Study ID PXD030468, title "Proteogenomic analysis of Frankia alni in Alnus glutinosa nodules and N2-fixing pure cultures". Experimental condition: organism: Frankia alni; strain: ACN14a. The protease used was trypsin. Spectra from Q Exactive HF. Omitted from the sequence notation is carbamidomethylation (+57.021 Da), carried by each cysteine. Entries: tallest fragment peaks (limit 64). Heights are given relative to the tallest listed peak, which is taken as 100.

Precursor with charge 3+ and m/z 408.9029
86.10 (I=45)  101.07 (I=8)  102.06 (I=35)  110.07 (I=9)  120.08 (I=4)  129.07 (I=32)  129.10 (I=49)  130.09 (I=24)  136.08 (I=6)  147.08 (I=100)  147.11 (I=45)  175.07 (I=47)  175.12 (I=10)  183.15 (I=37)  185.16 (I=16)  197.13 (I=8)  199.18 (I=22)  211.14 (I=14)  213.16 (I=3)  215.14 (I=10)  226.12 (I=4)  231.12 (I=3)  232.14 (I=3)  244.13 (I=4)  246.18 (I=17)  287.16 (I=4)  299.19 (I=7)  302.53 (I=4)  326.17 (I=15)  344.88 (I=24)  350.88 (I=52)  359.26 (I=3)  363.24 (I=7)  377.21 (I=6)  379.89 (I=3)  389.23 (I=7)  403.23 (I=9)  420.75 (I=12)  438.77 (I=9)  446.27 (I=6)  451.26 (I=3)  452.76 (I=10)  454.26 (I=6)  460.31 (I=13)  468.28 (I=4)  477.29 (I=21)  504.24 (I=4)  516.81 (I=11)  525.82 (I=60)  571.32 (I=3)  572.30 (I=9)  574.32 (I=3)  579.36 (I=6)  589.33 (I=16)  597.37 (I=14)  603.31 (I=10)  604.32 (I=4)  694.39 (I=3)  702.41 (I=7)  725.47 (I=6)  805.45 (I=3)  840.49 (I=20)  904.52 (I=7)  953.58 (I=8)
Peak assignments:
- 147.11: y1 +K
- 246.18: y2 +V
- 359.26: y3 +L
- 460.31: y4 +T
- 597.37: y5 +H
- 299.19: y5++
- 725.47: y6 +K
- 363.24: y6++
- 840.49: y7 +D
- 420.75: y7++
- 953.58: y8 +L
- 477.29: y8++
- 525.82: y9++ +P
- 350.88: y9+++
- 379.89: y10+++ +S
- 175.07: b2 +SS
- 129.10: y1-H2O
- 130.09: y1-NH3
- 579.36: y5-H2O
- 468.28: y8-H2O++
- 516.81: y9-H2O++
- 147.08: a2
- 244.13: a3
- 403.23: parent-NH3+++
- 183.15: internal PL-CO
- 185.16: internal LV-CO
- 197.13: internal TL-H2O
- 211.14: internal PL
- 213.16: internal LV
- 215.14: internal TL
- 326.17: internal PLD
- 451.26: internal HTLV
- 454.26: internal PLDK
- 86.10: immonium L/I
- 110.07: immonium H
Likeliest peptide: SSPLDKHTLVK, probability 99%
PTMs: none; Elemental formula: C54H93N15O17; Monoisotopic mass: 1223.6874 Da; Mass error: -0.4 ppm; Share of listed intensity explained: 73%; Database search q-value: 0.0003; Neutral mass: 1223.687 Da; Order not shown by the fragments: none